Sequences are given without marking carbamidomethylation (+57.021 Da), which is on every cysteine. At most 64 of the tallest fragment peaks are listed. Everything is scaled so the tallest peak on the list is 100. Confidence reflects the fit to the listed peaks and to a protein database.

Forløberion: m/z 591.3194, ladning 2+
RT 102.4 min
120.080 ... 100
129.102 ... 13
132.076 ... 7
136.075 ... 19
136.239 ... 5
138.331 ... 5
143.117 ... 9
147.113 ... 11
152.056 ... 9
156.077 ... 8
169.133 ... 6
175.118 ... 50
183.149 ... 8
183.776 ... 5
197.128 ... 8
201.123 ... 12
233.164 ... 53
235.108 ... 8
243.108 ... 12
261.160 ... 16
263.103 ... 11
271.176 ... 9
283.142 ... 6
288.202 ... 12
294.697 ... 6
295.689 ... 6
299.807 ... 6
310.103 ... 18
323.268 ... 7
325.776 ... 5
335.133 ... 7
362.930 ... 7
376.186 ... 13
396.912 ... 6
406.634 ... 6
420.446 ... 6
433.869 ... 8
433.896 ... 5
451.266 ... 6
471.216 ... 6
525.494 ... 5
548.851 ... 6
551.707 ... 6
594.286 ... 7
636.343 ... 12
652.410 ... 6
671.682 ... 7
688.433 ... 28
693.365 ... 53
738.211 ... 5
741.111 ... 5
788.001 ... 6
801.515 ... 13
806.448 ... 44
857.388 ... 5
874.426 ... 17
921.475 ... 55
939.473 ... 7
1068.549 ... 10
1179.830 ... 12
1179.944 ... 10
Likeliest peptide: LFDLGGQYLR
Estimated confidence: high, 99%
Molecular formula: C55H84N14O15 | Calculated monoisotopic mass: 1180.6241 Da | Precursor error: +0.2 ppm | Share of listed intensity explained: 57% | Cleavages seen: 8 of 9 | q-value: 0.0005 | Protein match: Poly(U)-binding-splicing factor PUF60 (PUF60, Q9UHX1) | Specificity: one end was not made by the enzyme | Order taken from the database: G6-Q7
Interpreted peaks: 120.080 = imm(F), 136.075 = imm(Y), 175.118 = y1, 233.164 = a2, 235.108 = FD-CO internal, 243.108 = GGQ internal, 261.160 = b2, 263.103 = FD internal, 271.176 = y2-NH3, 288.202 = y2, 376.186 = b3, 451.266 = y3, 636.343 = y5, 693.365 = y6, 806.448 = y7, 921.475 = y8, 1068.549 = y9

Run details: Sample species: Homo sapiens. Conditions of this sample: strain: OCI-AML5; material: cells. The enzyme used for digestion was trypsin. Peptides were fragmented with HCD and the spectra were recorded on Q Exactive HF.